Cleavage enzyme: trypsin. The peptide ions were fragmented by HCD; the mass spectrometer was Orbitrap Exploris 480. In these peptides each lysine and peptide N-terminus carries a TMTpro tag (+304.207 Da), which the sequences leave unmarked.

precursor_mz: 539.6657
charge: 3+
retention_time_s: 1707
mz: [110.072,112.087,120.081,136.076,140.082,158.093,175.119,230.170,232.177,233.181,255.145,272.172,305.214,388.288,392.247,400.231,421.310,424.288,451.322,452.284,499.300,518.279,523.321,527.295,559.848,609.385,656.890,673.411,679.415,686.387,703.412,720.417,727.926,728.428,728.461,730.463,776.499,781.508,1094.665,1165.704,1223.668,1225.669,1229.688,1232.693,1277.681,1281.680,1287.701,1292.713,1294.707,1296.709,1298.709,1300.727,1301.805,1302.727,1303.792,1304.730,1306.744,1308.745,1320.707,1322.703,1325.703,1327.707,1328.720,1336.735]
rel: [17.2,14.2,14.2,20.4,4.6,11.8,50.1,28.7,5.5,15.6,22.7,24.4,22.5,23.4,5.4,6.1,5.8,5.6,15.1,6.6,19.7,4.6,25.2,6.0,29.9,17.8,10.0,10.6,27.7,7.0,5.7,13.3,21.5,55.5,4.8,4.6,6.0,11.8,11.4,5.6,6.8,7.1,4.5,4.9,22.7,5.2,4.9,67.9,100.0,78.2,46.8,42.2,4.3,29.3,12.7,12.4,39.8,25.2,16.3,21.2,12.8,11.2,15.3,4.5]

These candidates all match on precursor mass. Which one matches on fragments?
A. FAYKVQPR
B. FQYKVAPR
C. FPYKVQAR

A. b and y ions that find a matching peak: 12 for A, 5 for B and 3 for C.

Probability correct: 0.99
Identified fragments:
m/z 175.119: y1
m/z 559.848: b4^2+
m/z 523.321: b2
m/z 272.172: y2
m/z 255.145: y2-NH3
m/z 305.214: tag ion
m/z 136.076: imm. Y
m/z 499.300: y4
m/z 609.385: b5^2+
m/z 112.087: imm. R-NH3
m/z 120.081: imm. F
m/z 158.093: y1-NH3
m/z 1094.665: y6
m/z 673.411: b6^2+
m/z 686.387: b3
m/z 452.284: b1
m/z 400.231: y3
m/z 1165.704: y7
m/z 424.288: a1